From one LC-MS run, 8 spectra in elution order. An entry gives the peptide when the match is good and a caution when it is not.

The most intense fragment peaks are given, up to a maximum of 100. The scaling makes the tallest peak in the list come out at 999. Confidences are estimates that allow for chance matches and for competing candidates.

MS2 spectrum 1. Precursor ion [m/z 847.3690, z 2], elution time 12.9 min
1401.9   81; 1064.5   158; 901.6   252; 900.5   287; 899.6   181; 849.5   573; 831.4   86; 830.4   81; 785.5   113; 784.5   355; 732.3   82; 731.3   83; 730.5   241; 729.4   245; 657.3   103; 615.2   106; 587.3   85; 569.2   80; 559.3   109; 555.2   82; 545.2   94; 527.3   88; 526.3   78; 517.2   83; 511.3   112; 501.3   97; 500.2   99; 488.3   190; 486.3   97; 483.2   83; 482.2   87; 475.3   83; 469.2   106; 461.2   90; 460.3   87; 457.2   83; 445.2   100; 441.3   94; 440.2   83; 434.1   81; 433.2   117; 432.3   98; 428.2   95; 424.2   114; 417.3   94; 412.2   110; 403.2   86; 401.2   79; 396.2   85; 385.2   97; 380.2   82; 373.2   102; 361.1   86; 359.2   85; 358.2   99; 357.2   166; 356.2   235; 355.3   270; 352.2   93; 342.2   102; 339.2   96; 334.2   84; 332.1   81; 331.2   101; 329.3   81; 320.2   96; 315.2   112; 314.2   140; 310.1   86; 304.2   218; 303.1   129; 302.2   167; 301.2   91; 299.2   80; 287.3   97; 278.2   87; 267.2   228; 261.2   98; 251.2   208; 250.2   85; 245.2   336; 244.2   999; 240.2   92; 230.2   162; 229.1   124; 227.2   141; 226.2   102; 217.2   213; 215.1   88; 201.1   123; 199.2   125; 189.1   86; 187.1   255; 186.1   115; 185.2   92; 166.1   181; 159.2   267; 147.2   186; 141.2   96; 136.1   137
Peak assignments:
ion	m/z
y1 +K	147.2
y2 +P	244.2
y3 +E	373.2
y7	729.4
y9 +GI	899.6
b2 +GE	187.1
b3 +D	302.2
b4 +T	403.2
y2-NH3	227.2
y3-H2O	355.3
b4-H2O	385.2
b5-H2O	500.2
b6-NH3	615.2
a2	159.2
Imm-Y	136.1
Call: GEDTDNYGIGNNAEPK (almost certain, 99%)
PTMs: none
Calculated mass: 1692.7227 Da
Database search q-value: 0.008
Protein: Heat shock factor-binding protein 1 (LOC725609, A0A7M6UCG3)
Residues: 10-25

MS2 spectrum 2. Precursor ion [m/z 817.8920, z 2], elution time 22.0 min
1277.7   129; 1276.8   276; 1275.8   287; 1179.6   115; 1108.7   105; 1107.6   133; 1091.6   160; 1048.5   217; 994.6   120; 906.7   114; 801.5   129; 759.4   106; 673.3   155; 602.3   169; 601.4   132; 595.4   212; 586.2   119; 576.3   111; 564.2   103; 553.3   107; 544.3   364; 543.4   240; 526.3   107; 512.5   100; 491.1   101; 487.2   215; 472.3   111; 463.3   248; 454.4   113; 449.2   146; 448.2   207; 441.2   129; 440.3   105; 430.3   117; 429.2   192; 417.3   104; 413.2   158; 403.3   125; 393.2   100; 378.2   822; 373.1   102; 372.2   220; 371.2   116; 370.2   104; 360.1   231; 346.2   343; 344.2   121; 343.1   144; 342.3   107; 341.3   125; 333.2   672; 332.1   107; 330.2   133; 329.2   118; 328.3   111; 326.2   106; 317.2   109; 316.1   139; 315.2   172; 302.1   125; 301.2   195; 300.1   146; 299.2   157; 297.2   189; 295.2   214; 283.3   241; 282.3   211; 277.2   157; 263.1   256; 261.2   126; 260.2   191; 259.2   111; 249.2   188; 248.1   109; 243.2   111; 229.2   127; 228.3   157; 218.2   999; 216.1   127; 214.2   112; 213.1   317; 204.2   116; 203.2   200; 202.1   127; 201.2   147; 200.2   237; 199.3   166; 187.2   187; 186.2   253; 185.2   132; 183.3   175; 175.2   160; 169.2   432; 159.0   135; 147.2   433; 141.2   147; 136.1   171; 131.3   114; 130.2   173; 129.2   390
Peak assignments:
ion	m/z
y3 +SAR	333.2
y5 +PI	543.4
b2 +SD	203.2
b3 +G	260.2
y3-H2O	315.2
y4-NH3	429.2
y5-NH3	526.3
b2-H2O	185.2
b4-H2O	343.1
b5-H2O	440.3
y1 or a2	175.2
Call: SDGTPANSFNTPISAR (highly likely, 90%)
PTMs: none
Calculated mass: 1633.7696 Da
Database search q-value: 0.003
Protein: Cell division cycle 5-like protein (LOC552527, A0A7M7RAG4)
Residues: 412-427

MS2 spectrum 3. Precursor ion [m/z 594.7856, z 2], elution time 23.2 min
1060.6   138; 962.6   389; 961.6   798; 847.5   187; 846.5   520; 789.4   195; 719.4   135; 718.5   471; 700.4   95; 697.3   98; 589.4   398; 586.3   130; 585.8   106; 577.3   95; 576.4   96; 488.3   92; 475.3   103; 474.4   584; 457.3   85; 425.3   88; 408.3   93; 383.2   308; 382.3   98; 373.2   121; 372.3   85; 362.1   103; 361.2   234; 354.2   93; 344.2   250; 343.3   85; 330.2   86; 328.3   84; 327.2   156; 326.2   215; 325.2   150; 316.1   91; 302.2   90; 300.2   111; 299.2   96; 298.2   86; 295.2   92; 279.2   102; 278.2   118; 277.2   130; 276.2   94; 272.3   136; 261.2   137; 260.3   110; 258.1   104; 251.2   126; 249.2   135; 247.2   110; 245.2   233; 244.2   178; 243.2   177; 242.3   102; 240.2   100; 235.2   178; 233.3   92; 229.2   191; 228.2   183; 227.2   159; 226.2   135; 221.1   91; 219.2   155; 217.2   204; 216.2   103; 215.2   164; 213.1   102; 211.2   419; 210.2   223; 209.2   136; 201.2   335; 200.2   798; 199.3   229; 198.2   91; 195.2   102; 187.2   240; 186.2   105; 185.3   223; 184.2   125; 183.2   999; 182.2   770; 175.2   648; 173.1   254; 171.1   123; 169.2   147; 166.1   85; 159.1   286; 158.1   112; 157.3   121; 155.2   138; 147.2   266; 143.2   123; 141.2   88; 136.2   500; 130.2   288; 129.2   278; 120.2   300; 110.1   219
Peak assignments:
ion	m/z
y1 +R	175.2
y2 +W	361.2
y3 +L	474.4
y4 +D	589.4
y5 +E	718.5
y6 +A	789.4
y7 +G	846.5
y8 +D	961.6
y9 +V	1060.6
b2 +QV	228.2
b3 +D	343.3
y2-NH3	344.2
b2-H2O	210.2
b2-NH3	211.2
b3-H2O	325.2
b3-NH3	326.2
b4-H2O	382.3
b4-NH3	383.2
a2	200.2
a4	372.3
precursor-H2O^2+	585.8
Imm-W	159.1
y3 isotope	475.3
y5 isotope	719.4
y7 isotope	847.5
y8 isotope	962.6
Call: QVDGAEDLWR (almost certain, 99%)
PTMs: none
Calculated mass: 1187.5571 Da
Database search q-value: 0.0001
Protein: Cytochrome b5-related protein (LOC413264, A0A7M7MLX6)
Residues: 33-42

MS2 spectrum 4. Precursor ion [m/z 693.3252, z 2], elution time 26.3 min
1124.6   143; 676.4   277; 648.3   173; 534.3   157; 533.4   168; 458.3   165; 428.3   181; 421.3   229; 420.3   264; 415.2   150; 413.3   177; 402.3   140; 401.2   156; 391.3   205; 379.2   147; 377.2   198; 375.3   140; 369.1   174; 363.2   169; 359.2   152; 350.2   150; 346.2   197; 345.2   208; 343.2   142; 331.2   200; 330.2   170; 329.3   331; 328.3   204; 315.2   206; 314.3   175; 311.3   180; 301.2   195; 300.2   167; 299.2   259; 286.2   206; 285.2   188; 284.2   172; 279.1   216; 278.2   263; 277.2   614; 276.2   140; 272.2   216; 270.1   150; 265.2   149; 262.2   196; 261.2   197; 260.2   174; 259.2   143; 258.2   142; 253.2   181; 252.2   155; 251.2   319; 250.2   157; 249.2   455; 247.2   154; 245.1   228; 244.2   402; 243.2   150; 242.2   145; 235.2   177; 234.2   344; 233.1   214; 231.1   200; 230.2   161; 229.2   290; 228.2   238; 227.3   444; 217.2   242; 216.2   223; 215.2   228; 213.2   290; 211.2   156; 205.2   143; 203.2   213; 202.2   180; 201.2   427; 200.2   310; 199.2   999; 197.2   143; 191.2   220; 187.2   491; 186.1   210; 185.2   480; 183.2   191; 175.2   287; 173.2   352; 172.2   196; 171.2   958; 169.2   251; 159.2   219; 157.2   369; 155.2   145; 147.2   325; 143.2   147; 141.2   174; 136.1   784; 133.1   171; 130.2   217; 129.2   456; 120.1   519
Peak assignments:
ion	m/z
y1 +K	147.2
y2 +S	234.2
y3 +E	363.2
y4 +G	420.3
y5 +I	533.4
y6 +D	648.3
b2 +VV	199.2
y1-H2O	129.2
y2-NH3	217.2
y3-H2O	345.2
b3-H2O	328.3
a2	171.2
Imm-F	120.1
Call: VVM[+15.9949]FNMDIGESK (about even, 50%); alternatively VVMFNM[+15.9949]DIGESK (about even, 45%)
The doubt is over which residue is modified.
Protein: Transmembrane emp24 domain-containing protein (552602, A0A7M7GTG7)
Residues: 104-115

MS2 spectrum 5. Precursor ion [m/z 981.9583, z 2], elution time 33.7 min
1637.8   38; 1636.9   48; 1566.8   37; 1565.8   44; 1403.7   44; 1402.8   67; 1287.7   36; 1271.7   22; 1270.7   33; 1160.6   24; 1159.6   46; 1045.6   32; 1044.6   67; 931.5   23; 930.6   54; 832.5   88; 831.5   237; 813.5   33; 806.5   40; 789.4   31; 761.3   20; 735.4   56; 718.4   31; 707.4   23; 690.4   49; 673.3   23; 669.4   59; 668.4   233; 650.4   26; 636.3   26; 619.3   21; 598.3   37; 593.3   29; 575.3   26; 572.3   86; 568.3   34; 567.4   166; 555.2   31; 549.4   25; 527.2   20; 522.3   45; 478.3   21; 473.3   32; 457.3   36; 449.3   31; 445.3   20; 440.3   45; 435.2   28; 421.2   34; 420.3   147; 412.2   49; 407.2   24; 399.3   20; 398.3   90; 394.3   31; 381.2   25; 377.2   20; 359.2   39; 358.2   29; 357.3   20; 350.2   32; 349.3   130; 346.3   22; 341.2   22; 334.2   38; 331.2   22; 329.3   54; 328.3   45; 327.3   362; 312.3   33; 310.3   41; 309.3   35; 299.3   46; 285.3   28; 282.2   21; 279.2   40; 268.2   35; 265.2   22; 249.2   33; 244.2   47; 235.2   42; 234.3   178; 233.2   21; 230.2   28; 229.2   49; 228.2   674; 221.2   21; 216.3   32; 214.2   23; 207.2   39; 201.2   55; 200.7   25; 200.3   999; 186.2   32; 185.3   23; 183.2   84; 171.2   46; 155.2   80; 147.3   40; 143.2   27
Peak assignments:
ion	m/z
y1 +K	147.3
y2 +S	234.3
y3 +D	349.3
y4 +A	420.3
y5 +F	567.4
y6 +T	668.4
y7 +Y	831.5
y8 +V	930.6
y9 +N	1044.6
y10 +D	1159.6
y11 +Q	1287.7
y12 +D	1402.8
y13 +Y	1565.8
y14 +A	1636.9
b2 +NI	228.2
b3 +V	327.3
b4 +A	398.3
y2-H2O	216.3
y3-H2O	331.2
y5-H2O	549.4
y6-H2O	650.4
y7-H2O	813.5
y11-NH3	1270.7
b3-H2O	309.3
b3-NH3	310.3
b4-NH3	381.2
a2	200.3
a3	299.3
y3 isotope	350.2
b4 isotope	399.3
y4 isotope	421.2
y5 isotope	568.3
y6 isotope	669.4
y7 isotope	832.5
y8 isotope	931.5
y9 isotope	1045.6
y10 isotope	1160.6
y11-NH3 isotope	1271.7
y12 isotope	1403.7
y13 isotope	1566.8
y14 isotope	1637.8
Call: NIVAYDQDNVYTFADSK (almost certain, 99%)
PTMs: none
Calculated mass: 1961.9007 Da
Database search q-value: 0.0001
Protein: Apolipophorins (LOC408961, A0A7M7SQ18)
Residues: 3263-3279

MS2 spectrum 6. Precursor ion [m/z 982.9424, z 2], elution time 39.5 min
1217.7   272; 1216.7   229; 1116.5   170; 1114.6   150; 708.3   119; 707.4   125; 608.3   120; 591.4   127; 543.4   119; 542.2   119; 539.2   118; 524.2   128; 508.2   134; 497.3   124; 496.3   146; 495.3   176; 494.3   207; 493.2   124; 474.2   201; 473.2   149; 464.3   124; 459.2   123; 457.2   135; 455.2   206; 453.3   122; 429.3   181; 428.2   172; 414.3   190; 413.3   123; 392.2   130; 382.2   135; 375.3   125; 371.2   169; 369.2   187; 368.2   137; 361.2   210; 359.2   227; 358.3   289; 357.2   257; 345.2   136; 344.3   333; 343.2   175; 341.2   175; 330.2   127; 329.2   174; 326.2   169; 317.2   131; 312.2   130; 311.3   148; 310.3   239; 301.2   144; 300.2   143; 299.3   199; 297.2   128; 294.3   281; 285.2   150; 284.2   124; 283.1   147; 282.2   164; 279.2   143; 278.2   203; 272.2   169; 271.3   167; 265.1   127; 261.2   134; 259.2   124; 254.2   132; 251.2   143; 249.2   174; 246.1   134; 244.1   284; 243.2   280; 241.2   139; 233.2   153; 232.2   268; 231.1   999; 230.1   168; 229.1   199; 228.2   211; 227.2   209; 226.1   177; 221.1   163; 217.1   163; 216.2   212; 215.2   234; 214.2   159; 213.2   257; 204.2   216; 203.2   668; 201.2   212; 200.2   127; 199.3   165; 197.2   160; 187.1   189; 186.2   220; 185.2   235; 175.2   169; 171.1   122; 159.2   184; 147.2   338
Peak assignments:
ion	m/z
y1 +K	147.2
y2 +F	294.3
y4 +SI	494.3
y9	1114.6
b2 +TE	231.1
b3 +I	344.3
b4 +E	473.2
y5-NH3	591.4
b2-H2O	213.2
b3-H2O	326.2
b4-H2O	455.2
a2	203.2
y5 or y10^2+	608.3
Call: TEIENYTFDEDNSIFK (almost certain, 99%)
PTMs: none
Calculated mass: 1963.8687 Da
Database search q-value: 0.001
Protein: Zinc finger protein 62 isoform X1 (LOC413515, A0A7M7R6J7)
Residues: 81-96

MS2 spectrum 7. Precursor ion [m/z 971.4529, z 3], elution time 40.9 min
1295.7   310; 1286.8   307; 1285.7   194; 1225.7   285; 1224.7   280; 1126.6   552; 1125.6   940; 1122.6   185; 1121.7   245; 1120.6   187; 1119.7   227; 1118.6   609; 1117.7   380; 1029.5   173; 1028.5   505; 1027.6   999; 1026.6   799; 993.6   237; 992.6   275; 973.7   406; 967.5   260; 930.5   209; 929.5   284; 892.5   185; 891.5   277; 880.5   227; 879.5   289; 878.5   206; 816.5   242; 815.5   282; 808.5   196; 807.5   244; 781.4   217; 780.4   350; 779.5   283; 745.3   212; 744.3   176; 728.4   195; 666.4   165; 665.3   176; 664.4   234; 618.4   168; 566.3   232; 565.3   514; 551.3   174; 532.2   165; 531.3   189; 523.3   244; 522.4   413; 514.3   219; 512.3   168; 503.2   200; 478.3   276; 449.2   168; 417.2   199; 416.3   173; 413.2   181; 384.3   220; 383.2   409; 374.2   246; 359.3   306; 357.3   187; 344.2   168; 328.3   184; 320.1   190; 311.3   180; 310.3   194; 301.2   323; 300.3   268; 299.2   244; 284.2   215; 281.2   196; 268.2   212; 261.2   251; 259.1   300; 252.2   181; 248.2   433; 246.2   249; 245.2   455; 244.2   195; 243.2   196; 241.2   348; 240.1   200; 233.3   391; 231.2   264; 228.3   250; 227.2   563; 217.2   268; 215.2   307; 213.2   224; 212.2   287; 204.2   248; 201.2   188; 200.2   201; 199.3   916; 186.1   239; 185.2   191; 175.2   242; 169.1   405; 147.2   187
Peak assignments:
ion	m/z
y1 +K	147.2
y2 +T	248.2
y4 +TE	478.3
y5 +S	565.3
y6 +Y	728.4
y7 +S	815.5
y8 +N	929.5
y9 +P	1026.6
b2 +IL	227.2
b3 +T	328.3
b7	807.5
b9 +YF	1117.7
b11 +PA	1285.7
b15^2+	879.5
b17^2+ +EP	992.6
y2-NH3	231.2
y3-H2O	359.3
a2	199.3
a3	300.3
a7	779.5
y5 isotope	566.3
y8 isotope	930.5
Call: ILTLDNHYFPAVDEEEPNSYSTETK (almost certain, 99%)
PTMs: none
Calculated mass: 2911.3400 Da
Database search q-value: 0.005
Protein: Transport and Golgi organization protein 11 (LOC551864, A0A7M7R8A7)
Residues: 169-193

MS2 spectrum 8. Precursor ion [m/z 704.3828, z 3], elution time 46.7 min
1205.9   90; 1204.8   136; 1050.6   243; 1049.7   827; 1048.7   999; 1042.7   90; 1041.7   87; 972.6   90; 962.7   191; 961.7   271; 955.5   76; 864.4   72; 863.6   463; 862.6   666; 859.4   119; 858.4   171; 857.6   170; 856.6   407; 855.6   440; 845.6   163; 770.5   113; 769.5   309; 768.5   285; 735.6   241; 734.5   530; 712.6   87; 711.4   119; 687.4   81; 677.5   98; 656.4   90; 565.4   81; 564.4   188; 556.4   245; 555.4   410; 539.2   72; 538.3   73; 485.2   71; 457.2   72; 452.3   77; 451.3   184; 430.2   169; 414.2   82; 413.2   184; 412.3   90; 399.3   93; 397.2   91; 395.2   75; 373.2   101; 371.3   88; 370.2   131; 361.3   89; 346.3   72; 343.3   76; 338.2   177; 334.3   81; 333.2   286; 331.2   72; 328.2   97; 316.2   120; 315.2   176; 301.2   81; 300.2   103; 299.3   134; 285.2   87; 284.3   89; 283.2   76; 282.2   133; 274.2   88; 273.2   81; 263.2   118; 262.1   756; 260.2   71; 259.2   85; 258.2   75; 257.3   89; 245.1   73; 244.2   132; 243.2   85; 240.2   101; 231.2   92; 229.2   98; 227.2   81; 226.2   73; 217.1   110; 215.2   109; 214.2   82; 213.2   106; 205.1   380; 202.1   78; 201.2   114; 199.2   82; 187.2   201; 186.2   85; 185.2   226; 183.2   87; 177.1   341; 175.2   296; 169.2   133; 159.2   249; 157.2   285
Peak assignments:
ion	m/z
y1 +R	175.2
y2 +V	274.2
y5 +PAI	555.4
y7 +GV	711.4
y8 +G	768.5
y9 +S	855.6
y11 +SV	1041.7
b2 +AL	185.2
b4 +GG	299.3
b9	858.4
y5-NH3	538.3
a2 or y1-H2O	157.2
b9 isotope	859.4
Call: ALGGVTDEDLVSVSGGVPAIVR (highly likely, 90%)
PTMs: none
Calculated mass: 2110.1270 Da
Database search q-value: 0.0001
Protein: ER membrane protein complex subunit 1 (LOC552077, A0A7M7LMY1)
Residues: 114-135

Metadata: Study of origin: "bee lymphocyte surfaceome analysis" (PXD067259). Species of origin: Apis mellifera. Sample details: material: hemocytes; extract: cell-surface tryptic shaving peptides. Enzyme: trypsin. Spectra were acquired by HCD fragmentation; the instrument was Orbitrap Exploris 240. Fragments were measured at unit resolution, so match them within 0.5 m/z.